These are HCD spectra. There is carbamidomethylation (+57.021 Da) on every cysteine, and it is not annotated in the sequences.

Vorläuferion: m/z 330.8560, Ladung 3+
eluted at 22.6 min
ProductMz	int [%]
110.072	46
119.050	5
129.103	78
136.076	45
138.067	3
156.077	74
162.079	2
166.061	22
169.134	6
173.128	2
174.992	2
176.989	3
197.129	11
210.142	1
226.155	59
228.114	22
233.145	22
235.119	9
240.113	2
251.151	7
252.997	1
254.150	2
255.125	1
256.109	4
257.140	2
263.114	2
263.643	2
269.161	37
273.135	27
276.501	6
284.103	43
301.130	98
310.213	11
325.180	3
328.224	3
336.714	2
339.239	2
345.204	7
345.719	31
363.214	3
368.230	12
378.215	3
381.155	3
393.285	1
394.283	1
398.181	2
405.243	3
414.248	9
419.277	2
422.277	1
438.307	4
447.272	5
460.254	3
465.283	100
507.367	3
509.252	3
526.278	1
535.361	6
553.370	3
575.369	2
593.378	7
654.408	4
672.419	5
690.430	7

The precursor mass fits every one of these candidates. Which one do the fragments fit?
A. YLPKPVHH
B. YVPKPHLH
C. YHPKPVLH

The answer is C, YHPKPVLH.

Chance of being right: 0.99
Peak assignments:
465.283 y4
301.130 b2
156.077 y1
226.155 int PK
110.072 immonium H
136.076 immonium Y
269.161 y2
345.719 y6^2
273.135 a2
233.145 y4^2
368.230 y3
310.213 int PVL
197.129 int PV
235.119 int HP
414.248 y7^2
251.151 y2-18
690.430 y6
593.378 y5
276.501 y7^3
535.361 int PKPVL
169.134 int PV-28
447.272 y4-18
438.307 int KPVL
325.180 precursor-17^3
509.252 b4-17
138.067 y1-18
363.214 int HPK
263.643 b4^2
398.181 b3
422.277 int PKPV
526.278 b4